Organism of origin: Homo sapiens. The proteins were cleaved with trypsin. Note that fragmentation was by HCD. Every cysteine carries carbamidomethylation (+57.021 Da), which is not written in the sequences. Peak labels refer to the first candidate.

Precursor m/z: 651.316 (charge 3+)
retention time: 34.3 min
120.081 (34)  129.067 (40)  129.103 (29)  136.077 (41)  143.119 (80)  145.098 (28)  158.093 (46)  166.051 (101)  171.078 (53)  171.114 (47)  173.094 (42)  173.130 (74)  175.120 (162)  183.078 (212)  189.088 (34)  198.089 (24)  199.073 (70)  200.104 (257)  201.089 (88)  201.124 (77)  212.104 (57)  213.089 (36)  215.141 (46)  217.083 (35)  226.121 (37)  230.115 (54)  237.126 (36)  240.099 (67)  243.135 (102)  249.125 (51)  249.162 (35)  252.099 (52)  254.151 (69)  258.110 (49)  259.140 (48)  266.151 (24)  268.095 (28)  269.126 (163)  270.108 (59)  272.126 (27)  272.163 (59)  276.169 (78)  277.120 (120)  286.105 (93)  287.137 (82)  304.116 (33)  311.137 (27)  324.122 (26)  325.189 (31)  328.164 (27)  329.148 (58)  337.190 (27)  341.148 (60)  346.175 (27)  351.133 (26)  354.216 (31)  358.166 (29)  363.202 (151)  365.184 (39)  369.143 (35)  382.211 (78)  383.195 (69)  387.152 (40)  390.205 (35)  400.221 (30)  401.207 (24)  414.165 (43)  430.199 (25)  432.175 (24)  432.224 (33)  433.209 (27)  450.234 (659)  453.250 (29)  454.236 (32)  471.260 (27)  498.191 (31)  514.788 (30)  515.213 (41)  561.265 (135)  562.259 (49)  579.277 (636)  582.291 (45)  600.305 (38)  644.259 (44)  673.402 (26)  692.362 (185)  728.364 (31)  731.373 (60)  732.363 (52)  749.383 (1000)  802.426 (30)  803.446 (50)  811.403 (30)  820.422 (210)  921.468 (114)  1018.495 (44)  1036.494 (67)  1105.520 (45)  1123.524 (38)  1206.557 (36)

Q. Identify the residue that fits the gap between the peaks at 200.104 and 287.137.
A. Measured gap 87.033 versus residue mass 87.032: a match to serine (S).

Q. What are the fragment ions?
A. y(1) at 175.12, y(2) at 276.17, y(3) at 363.20, y(4) at 450.23, y(5) at 579.28, y(6) at 692.36, y(7) at 749.38, y(8) at 820.42, y(9) at 921.47, y(10) at 1036.49, y(11) at 1123.52, b(2) at 200.10, b(3) at 287.14, b(4) at 400.22, b(5) at 471.26, b(6) at 600.31, b(7) at 728.36, y(1)-NH3 at 158.09, y(3)-NH3 at 346.18, y(4)-H2O at 432.22, y(4)-NH3 at 433.21, y(5)-H2O at 561.27, y(7)-H2O at 731.37, y(7)-NH3 at 732.36, y(10)-H2O at 1018.50, y(11)-H2O at 1105.52, y(12)-H2O at 1206.56, b(2)-NH3 at 183.08, b(3)-H2O at 269.13, b(3)-NH3 at 270.11, b(4)-H2O at 382.21, b(4)-NH3 at 383.20, b(5)-H2O at 453.25, b(5)-NH3 at 454.24, b(6)-H2O at 582.29, b(8)-H2O at 811.40, a(3) at 259.14, AG internal at 129.07, GL-CO internal at 143.12, TA-CO internal at 145.10, TS-H2O internal at 171.08, GL internal at 171.11, TA internal at 173.09, SL-CO internal at 173.13, TS internal at 189.09, DT-H2O internal at 199.07, AE internal at 201.09, SL internal at 201.12, QT-H2O internal at 212.10, LE-CO internal at 215.14, DT internal at 217.08, QT internal at 230.12, EQ-H2O internal at 240.10, LE internal at 243.14, SLA-H2O internal at 254.15, EQ internal at 258.11, SLA internal at 272.16, TSD-H2O internal at 286.11, TSD internal at 304.12, AEQ-H2O internal at 311.14, AEQ internal at 329.15, SLAE internal at 401.21, AEQT internal at 430.20, QTSD internal at 432.18

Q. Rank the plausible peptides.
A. {"AQSLAEQTSDTAGLESSTR": 0.99}